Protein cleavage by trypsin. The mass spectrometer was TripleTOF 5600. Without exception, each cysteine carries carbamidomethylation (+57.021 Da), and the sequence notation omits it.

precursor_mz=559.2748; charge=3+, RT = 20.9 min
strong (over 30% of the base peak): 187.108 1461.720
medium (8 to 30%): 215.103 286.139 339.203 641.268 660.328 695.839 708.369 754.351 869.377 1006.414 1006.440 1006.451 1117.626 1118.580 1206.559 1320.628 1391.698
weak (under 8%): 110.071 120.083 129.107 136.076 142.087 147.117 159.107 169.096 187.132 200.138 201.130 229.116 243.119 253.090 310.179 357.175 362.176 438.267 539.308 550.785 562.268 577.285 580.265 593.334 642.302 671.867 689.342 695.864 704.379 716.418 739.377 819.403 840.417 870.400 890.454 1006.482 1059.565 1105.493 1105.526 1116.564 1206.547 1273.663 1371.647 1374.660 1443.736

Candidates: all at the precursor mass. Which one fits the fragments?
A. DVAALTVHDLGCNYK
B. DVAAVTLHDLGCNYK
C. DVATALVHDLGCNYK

A = DVAALTVHDLGCNYK. b and y ions that find a matching peak: 13 for A, 11 for B and 10 for C.

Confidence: 0.99
Matched peaks: [(110.071, "immonium H"), (136.076, "immonium Y"), (187.108, "a2"), (215.103, "b2"), (229.116, "int(DL)"), (286.139, "b3"), (310.179, "y2"), (357.175, "b4"), (641.268, "y5"), (660.328, "y11²⁺"), (695.839, "y12²⁺"), (754.351, "y6"), (869.377, "y7"), (1006.440, "y8"), (1105.493, "y9"), (1206.559, "y10"), (1461.720, "y13")]